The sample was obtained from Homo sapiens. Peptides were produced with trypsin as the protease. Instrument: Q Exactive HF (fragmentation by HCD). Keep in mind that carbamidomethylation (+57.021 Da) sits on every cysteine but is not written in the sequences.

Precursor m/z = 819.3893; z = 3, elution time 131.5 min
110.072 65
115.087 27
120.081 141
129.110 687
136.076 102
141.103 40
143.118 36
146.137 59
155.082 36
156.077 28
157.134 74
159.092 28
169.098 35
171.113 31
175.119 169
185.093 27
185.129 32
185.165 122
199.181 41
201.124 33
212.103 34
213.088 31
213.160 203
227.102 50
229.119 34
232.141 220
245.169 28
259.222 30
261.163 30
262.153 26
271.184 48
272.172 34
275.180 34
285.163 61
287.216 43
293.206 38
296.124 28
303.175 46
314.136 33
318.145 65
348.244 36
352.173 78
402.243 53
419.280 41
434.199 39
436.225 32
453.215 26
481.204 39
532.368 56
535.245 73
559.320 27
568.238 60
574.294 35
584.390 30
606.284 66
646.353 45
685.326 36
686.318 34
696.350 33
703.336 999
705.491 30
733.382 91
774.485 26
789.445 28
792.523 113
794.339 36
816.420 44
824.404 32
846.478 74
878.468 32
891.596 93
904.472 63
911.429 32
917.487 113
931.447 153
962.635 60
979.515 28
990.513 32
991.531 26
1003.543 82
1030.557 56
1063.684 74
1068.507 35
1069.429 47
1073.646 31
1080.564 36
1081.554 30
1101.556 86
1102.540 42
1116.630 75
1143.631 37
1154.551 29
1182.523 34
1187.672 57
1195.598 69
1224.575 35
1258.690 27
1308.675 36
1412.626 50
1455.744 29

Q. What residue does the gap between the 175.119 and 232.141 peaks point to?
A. The distance between the peaks is 57.022, which fits the residue mass of glycine (G), 57.021.

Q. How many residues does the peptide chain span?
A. Residue count: 23.

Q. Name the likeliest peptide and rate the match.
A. IVMPGYYSPESMGLLDPATSDGR
Match probability: 95%

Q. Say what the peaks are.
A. 136.076 is immonium Y; 175.119 is y1; 185.165 is a2; 213.160 is b2; 232.141 is y2; 296.124 is SPE-H2O internal; 314.136 is SPE internal; 318.145 is PGY internal; 352.173 is y7 2+; 434.199 is y4; 481.204 is PGYY internal; 535.245 is y5; 568.238 is PGYYS internal; 606.284 is y6; 685.326 is y7-H2O; 686.318 is y7-NH3; 703.336 is y7; 824.404 is b7; 911.429 is b8; 931.447 is y9; 1101.556 is y11; 1412.626 is b13

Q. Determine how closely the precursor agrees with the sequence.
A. From the calculated m/z, 819.3873, an error of +2.5 ppm follows.

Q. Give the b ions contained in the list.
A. b2, b7, b8 and b13.